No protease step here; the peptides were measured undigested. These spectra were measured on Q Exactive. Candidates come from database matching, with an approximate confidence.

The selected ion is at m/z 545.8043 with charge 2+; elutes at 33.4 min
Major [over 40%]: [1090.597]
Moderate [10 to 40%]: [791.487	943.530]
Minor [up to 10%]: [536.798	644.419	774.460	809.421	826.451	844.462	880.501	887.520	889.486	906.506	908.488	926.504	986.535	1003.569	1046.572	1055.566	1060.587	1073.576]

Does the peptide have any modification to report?
No, none.

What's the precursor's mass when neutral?
Subtract 1.00728 from the m/z and multiply the result by 2: 1089.594 Da.

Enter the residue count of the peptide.
Number of residues: 9.

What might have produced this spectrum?
SPDTLRRVF (confident, 99%)

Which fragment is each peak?
1090.597 (prec) | 791.487 (y6) | 889.486 (y7-NH3) | 906.506 (y7) | 826.451 (b7) | 986.535 (y8-NH3) | 774.460 (y6-NH3) | 908.488 (b8-NH3) | 536.798 (prec-H2O^2+) | 809.421 (b7-NH3) | 1003.569 (y8)